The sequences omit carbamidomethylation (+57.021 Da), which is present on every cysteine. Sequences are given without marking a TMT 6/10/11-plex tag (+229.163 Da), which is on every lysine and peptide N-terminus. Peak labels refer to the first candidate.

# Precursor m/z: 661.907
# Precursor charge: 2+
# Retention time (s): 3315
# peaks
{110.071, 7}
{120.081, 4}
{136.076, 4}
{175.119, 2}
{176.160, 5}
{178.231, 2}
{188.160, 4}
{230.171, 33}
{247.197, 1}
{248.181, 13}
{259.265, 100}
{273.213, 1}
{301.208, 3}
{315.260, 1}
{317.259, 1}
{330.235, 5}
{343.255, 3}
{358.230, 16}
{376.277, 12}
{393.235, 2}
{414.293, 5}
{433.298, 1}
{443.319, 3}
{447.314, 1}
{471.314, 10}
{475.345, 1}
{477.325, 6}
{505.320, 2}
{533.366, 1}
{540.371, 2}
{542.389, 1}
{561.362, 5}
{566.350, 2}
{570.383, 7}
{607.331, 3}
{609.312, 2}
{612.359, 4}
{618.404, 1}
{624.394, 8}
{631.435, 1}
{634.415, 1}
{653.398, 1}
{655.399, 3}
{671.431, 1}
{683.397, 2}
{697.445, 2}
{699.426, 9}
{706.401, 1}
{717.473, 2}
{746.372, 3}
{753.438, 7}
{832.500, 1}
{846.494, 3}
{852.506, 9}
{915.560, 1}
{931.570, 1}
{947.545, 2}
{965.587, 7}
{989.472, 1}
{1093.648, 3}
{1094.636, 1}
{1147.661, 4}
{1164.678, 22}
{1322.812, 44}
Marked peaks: y1 = 376.28, y2 = 477.33, y3 = 624.39, y4 = 753.44, y5 = 852.51, y6 = 965.59, b1 = 358.23, b2 = 471.31, b3 = 570.38, b4 = 699.43, b5 = 846.49, b6 = 947.55, a1 = 330.24, a2 = 443.32, a3 = 542.39, a4 = 671.43, prec-NH3++ = 653.40, prec = 1322.81, Imm-F = 120.08, tag ion = 230.17
Sequence: QIVEFTK (0.99)
Chemical formula: C56[13C]8H105N11[15N]2O16
Theoretical neutral mass: 1321.8011 Da
Matched intensity: 45%
Stretches of unproven order: none

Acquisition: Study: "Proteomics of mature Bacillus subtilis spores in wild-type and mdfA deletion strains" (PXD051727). Organism(s): Bacillus subtilis PY79. Sample details: strain: PY79; material: mature spores; extract: high pH reversed-phase peptide fraction; fraction: 5. The proteins had been digested by trypsin. The experiment used Orbitrap Fusion as its mass spectrometer.